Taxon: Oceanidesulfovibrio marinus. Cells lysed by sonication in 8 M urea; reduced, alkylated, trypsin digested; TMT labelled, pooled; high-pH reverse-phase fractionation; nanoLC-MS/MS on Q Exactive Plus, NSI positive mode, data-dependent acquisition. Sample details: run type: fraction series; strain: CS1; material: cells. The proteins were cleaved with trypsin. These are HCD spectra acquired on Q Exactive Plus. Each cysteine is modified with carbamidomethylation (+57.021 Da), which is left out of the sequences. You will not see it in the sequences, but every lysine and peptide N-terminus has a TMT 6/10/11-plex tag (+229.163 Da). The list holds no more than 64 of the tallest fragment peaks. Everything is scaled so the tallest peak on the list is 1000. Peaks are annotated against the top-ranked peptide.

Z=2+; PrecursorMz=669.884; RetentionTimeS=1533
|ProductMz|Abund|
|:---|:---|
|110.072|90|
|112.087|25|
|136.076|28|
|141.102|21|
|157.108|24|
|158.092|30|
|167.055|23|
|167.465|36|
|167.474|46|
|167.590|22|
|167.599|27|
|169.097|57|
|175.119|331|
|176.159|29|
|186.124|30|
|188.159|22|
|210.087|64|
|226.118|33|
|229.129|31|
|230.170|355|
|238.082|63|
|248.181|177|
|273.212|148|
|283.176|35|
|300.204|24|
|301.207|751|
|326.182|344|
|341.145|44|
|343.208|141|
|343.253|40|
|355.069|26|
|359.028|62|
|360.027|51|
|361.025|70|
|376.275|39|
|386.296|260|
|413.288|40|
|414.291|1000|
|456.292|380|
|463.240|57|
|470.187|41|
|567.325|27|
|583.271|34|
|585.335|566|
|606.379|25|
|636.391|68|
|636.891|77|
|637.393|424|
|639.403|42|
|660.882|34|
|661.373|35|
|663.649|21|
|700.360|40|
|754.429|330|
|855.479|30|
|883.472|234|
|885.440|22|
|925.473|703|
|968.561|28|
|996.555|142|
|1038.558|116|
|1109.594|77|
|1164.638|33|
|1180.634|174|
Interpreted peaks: 175.119 y1+ +R; 343.208 y3+ +PA; 456.292 y4+ +L; 585.335 y5+ +E; 700.360 y6+ +D; 925.473 y8+ +PQ; 463.240 y8++; 1038.558 y9+ +I; 301.207 b1+ +A; 414.291 b2+ +I; 639.403 b4+ +PQ; 754.429 b5+ +D; 883.472 b6+ +E; 996.555 b7+ +L; 1164.638 b9+ +PA; 157.108 y1-H2O+; 158.092 y1-NH3+; 229.129 y2-NH3+; 326.182 y3-NH3+; 567.325 y5-H2O+; 273.212 a1+; 386.296 a2+; 855.479 a6+; 968.561 a7+; 660.882 precursor-H2O++; 661.373 precursor-NH3++; 141.102 internal PA-CO; 169.097 internal PA; 226.118 internal PQ; 341.145 internal PQD; 470.187 internal PQDE; 583.271 internal PQDEL; 112.087 immonium R-NH3; 230.170 whole tag
Putative peptide: AIPQDELPAR
Assignment confidence: 99%
Also possible: none in contention
Modifications: only the fixed ones | Elemental formula: C56[13C]4H100N15[15N]O18 | Observed mass: 1337.753 Da | Residues the ladder does not order: P3-Q4, P8-A9